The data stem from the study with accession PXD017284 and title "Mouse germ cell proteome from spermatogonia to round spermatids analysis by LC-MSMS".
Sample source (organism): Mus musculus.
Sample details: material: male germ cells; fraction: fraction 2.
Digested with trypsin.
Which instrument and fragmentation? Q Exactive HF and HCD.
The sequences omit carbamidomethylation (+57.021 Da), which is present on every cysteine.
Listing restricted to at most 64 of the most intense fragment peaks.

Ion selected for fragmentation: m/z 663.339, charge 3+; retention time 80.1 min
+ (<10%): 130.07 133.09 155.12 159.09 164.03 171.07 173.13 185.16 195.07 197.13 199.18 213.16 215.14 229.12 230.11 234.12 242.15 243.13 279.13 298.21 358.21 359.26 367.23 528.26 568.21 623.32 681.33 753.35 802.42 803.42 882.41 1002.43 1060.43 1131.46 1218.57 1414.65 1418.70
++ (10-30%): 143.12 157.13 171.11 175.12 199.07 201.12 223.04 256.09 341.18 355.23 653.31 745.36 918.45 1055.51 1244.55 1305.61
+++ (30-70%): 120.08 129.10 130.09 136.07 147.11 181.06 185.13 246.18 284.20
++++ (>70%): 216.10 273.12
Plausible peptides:
1. SQGIIALSYHDWEEIVK (0.99)
Elemental formula: C91H138N22O28
Theoretical neutral mass: 1987.0051 Da
Matched intensity: 70%
Cleavages seen: 12 of 16
Protein's organism: Mus musculus
Peak identities: b2 = 216.10, b3 = 273.12, y1 = 147.11, y1-H2O = 129.10, internal GII = 284.20, imm(Y) = 136.07, internal IA = 185.13, y1-NH3 = 130.09, y2 = 246.18, y10 = 1305.61, y8 = 1055.51, internal IA-CO = 157.13, internal GI-CO = 143.12, b3-NH3 = 256.09, internal GI = 171.11, internal GIIA = 355.23, b2-NH3 = 199.07, y7 = 918.45, internal LS = 201.12, y12(2+) = 745.36, y10(2+) = 653.31, internal LS-CO = 173.13, y8(2+) = 528.26, y6 = 803.42, y9 = 1218.57, imm(W) = 159.09, internal EI = 243.13, y3 = 359.26, internal IV-CO = 185.16, y11 = 1418.70, internal IV = 213.16, internal EI-CO = 215.14, internal IIA = 298.21, internal HDWE = 568.21